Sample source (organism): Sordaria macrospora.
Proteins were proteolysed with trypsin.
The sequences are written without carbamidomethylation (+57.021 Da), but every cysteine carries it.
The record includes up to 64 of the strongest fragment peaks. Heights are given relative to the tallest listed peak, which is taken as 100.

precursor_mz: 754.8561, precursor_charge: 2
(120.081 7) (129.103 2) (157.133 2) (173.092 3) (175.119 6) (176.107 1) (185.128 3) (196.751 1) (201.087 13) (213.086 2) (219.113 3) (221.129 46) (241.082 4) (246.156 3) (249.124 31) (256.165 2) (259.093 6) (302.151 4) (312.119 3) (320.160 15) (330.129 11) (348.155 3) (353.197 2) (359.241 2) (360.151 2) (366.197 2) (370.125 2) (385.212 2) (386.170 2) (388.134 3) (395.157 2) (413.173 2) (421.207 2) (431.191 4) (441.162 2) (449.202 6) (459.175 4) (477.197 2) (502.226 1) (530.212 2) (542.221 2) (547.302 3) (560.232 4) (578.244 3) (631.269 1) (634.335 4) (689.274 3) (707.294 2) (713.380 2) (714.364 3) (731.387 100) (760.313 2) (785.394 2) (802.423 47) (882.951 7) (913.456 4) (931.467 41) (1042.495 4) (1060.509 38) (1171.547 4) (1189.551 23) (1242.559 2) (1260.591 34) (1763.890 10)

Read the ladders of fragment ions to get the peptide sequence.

The precursor ion (m/z 754.8561, charge 2+) has a neutral mass of 1507.698 Da.

The y series is read from the C-terminus and starts from water plus a proton (19.018):
y1 175.119: +156.101 = R
y2 246.156: +71.037 = A
y3 359.241: +113.085 = L/I
y5 547.302: +188.061 = a gap that may be G + M, or S + T (this step gives no order)
y6 634.335: +87.033 = S
y7 731.387: +97.052 = P
y8 802.423: +71.036 = A
y9 931.467: +129.044 = E
y10 1060.509: +129.042 = E
y11 1189.551: +129.042 = E
y12 1260.591: +71.040 = A
Last y -> MH+ (whole peptide): 248.11 = a gap that may be F + T (this step gives no order)

b-ion series, N-terminus onward, starting at 1.007 (a proton):
b2 249.124: +248.117 = a gap that may be F + T (this step gives no order)
b3 320.160: +71.036 = A
b4 449.202: +129.042 = E
b5 578.244: +129.042 = E
b6 707.294: +129.050 = E

The steps fix <gap 248.117>AEEEAPS<gap 188.061>LAR, where a mass stands for residues that they leave open. I and L are not distinguished.

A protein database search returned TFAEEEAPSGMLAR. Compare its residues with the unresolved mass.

TF accounts for the 248.117 gap (calc. 248.116).
GM accounts for the 188.061 gap (calc. 188.062).
Total: 1507.698 Da calculated, 1507.698 Da from the precursor.

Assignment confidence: 99%
Peak identities: 120.081 = immonium F | 157.133 = internal LA-CO | 173.092 = internal AE-CO | 175.119 = y(1) | 185.128 = internal LA | 201.087 = internal AE | 219.113 = internal FA | 221.129 = a(2) | 241.082 = internal EE-H2O | 246.156 = y(2) | 249.124 = b(2) | 259.093 = internal EE | 302.151 = b(3)-H2O | 312.119 = internal AEE-H2O | 320.160 = b(3) | 330.129 = internal AEE | 348.155 = internal FAE | 359.241 = y(3) | 366.197 = y(7)++ | 370.125 = internal EEE-H2O | 388.134 = internal EEE | 421.207 = a(4) | 431.191 = b(4)-H2O | 449.202 = b(4) | 459.175 = internal AEEE | 477.197 = internal FAEE | 547.302 = y(5) | 560.232 = b(5)-H2O | 578.244 = b(5) | 634.335 = y(6) | 689.274 = b(6)-H2O | 707.294 = b(6) | 713.380 = y(7)-H2O | 714.364 = y(7)-NH3 | 731.387 = y(7) | 760.313 = b(7)-H2O | 785.394 = y(8)-NH3 | 802.423 = y(8) | 913.456 = y(9)-H2O | 931.467 = y(9) | 1042.495 = y(10)-H2O | 1060.509 = y(10) | 1171.547 = y(11)-H2O | 1189.551 = y(11) | 1260.591 = y(12)